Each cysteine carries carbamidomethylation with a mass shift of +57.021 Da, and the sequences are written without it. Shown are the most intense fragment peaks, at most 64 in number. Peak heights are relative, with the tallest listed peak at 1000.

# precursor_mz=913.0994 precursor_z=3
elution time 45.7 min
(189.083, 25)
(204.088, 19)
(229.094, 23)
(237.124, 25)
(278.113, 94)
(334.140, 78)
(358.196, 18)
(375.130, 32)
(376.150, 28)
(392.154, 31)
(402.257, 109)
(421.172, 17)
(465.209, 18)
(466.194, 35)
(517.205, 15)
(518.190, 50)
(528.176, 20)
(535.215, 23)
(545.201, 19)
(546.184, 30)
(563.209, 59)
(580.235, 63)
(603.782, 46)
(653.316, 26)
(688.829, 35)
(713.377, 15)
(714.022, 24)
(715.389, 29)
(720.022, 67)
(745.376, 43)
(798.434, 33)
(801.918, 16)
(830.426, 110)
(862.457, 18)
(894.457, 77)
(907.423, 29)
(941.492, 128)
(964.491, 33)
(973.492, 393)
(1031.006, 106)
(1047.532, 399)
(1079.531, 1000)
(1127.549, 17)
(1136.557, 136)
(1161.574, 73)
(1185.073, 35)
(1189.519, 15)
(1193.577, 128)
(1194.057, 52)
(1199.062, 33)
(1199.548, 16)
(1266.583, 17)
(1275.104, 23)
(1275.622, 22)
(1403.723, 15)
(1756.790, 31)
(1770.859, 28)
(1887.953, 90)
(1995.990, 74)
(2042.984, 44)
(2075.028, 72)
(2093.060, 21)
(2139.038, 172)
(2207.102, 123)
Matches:
  STYNNPDGTQGLLAVSQM[Oxidation]EPTDARR | 0.99
Modifications: oxidation on M18; Chemical formula: C112H181N35O43S; Mass error: -0.3 ppm; Explained intensity: 75%; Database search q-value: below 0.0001; From protein: Aminopeptidase (SMACR_00380, A0A8S8ZP02); Location: 225-249; Protein's organism: Sordaria macrospora; Precursor neutral mass: 2736.276 Da; Order not shown by the fragments: S1-T2, G8-T9, S16-E19, P20-D22, A23-R25
Peak annotations: {"NN internal": 229.094, "YN internal": 278.113, "b3-H2O": 334.140, "y6²⁺": 358.196, "YNN internal": 392.154, "y3": 402.257, "b4": 466.194, "b5-NH3": 563.209, "b5": 580.235, "y10²⁺": 603.782, "y11²⁺": 653.316, "y12²⁺": 688.829, "y13-CH4SO²⁺": 713.377, "y6": 715.389, "y13²⁺": 745.376, "y15-CH4SO²⁺": 798.434, "y14²⁺": 801.918, "y15²⁺": 830.426, "y16-CH4SO²⁺": 862.457, "y16²⁺": 894.457, "prec-NH3³⁺": 907.423, "y18-CH4SO²⁺": 941.492, "y18-H2O²⁺": 964.491, "y18²⁺": 973.492, "y19²⁺": 1031.006, "y20-CH4SO²⁺": 1047.532, "y20²⁺": 1079.531, "y21-H2O²⁺": 1127.549, "y21²⁺": 1136.557, "y22-CH4SO²⁺": 1161.574, "y22-NH3²⁺": 1185.073, "y10-NH3": 1189.519, "y22²⁺": 1193.577, "y23-NH3²⁺": 1266.583, "y23²⁺": 1275.104, "y19-H2O": 2042.984}

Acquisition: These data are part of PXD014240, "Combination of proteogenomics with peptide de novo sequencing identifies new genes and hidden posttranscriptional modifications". The sample under study is from Sordaria macrospora. Sample details: strain: R19027 (wild type); genotype: wild type; genome: PRJNA391581; material: mycelium; time: 7 days; medium: BMM liquid medium; method: trypsin digestion, pH 8. The proteins underwent trypsin digestion.